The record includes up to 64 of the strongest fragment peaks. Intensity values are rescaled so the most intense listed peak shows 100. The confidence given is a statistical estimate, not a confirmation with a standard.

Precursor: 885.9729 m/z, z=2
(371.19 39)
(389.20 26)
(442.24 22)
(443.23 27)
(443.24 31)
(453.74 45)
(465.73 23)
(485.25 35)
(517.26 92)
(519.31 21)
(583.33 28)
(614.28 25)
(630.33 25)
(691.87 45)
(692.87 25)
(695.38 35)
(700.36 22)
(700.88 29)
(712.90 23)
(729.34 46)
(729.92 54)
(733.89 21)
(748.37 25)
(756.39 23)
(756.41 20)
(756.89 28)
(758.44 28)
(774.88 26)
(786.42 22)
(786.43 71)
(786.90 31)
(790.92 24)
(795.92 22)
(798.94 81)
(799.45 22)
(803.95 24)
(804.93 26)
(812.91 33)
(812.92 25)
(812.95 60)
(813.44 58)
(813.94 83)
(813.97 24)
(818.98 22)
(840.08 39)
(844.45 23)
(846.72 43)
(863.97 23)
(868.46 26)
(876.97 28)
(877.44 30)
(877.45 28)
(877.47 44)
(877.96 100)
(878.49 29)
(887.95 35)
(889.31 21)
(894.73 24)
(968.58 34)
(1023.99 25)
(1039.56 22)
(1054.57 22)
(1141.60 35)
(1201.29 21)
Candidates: {"AELQESARQKLQELQ": "high, 99%"}
Modified residues: none | Molecular formula: C74H127N23O27 | Explained intensity: 26% | Bond coverage: 9 of 14 | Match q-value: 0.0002 | Species: Mus musculus | Measured neutral mass: 1769.931 Da | Order not fixed by the main ion series: A1-Q4, E5-A7
Peak annotations: 371.19: y3-H2O, 389.20: y3, 442.24: b4, 443.23: b8²⁺, 517.26: y4, 630.33: y5, 691.87: b12²⁺, 729.34: b7, 756.39: b13²⁺, 756.89: b13²⁺+i, 758.44: y6, 812.92: b14²⁺, 876.97: precursor-H2O²⁺, 877.45: precursor-NH3²⁺, 877.47: precursor-H2O²⁺+i, 1141.60: b10

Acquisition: The origin of the sample is Mus musculus. The peptides were not produced by a protease digestion step. Instrument for these spectra: timsTOF HT.